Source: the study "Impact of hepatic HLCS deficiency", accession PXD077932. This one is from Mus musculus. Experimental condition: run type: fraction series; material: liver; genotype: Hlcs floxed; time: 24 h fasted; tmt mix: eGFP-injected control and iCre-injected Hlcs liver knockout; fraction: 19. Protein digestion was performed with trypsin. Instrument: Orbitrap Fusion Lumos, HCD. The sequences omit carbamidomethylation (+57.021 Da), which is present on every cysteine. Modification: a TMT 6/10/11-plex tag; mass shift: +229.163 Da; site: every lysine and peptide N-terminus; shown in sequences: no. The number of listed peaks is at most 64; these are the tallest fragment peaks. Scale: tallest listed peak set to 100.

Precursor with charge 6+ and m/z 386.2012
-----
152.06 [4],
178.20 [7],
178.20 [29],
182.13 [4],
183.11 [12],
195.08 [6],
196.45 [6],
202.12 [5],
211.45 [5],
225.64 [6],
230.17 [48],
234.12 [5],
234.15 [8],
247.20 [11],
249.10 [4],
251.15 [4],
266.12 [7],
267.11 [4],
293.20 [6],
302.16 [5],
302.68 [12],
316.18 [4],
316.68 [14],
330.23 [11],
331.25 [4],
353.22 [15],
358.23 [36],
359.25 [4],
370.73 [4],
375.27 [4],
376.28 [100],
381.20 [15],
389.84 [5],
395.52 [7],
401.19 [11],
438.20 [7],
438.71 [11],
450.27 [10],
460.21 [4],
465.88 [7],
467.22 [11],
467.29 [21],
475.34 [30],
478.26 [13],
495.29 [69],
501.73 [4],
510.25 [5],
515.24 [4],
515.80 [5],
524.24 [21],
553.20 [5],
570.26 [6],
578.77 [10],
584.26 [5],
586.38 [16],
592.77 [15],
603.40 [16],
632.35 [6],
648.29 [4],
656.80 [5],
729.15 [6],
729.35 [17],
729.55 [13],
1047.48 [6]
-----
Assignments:
- 376.28: y1
- 495.29: b2
- 230.17: intact tag
- 358.23: b1
- 475.34: y2
- 467.29: a2
- 524.24: b7^2
- 586.38: y3-NH3
- 603.40: y3
- 592.77: b8^2
- 381.20: b4^2
- 316.68: b3^2
- 478.26: b2-NH3
- 467.22: b6^2
- 330.23: a1
- 438.71: b5^2
- 438.20: b9^3
- 266.12: int. HQ
- 395.52: b8^3
- 1047.48: b7
- 632.35: b3
- 584.26: b8-NH3^2
- 656.80: b9^2
- 211.45: b3^3
- 249.10: int. HE-H2O
- 267.11: int. HE
- 370.73: y4^2
- 648.29: b9-NH3^2
- 515.24: b7-H2O^2
- 359.25: y1-NH3
- 251.15: int. LH
Rank 1: QHHEDGNHQM[+15.9949]LHQVK - confident
Chemical formula: C92[13C]8H156N30[15N]2O29S
Calculated mass: 2311.1646 Da
Matched intensity: 67%
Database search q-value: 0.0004
From protein: Beta-mannosidase (Manba, Q8K2I4)
Location: 586-600
Precursor neutral mass: 2311.164 Da
Order taken from the database: M10-L11